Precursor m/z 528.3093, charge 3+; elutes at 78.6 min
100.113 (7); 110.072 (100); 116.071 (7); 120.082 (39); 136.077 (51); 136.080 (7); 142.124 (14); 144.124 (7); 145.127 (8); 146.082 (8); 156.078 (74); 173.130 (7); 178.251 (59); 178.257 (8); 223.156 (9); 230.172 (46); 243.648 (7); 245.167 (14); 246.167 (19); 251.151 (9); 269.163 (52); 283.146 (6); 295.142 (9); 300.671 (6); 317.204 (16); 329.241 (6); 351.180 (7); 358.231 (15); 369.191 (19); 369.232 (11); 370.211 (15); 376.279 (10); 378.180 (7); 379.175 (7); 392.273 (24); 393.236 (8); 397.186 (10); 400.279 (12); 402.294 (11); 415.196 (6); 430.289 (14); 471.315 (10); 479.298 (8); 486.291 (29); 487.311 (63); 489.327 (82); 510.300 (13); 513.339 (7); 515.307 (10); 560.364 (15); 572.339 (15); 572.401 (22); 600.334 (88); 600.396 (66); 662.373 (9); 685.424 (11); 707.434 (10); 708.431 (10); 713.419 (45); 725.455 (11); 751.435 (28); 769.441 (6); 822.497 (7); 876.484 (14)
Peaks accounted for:
120.082  imm(F)
136.077  imm(Y)
230.172  whole tag
245.167  y2++
358.231  b2+
376.279  y1+
471.315  y2-H2O+
486.291  b3+
489.327  y2+
560.364  y3+
572.339  a4+
600.334  b4+
685.424  a5+
707.434  y4+
713.419  b5+
876.484  b6+
Interpretation: (tmt)-GAQNIYFAP(ox)K(tmt) (confidence 0.90)
Calculated mass: 1581.8921 Da
Matched intensity: 37%
Bonds covered: 8 of 9

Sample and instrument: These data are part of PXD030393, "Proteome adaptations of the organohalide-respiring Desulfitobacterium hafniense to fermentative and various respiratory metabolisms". This one is from Desulfitobacterium hafniense DCB-2. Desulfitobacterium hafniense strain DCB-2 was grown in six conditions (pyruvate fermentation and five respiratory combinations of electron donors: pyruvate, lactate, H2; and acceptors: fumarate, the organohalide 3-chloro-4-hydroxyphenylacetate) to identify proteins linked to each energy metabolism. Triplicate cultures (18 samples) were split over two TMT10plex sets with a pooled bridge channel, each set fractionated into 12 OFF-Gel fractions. Enzyme: trypsin. Measured on Orbitrap Fusion Lumos (HCD).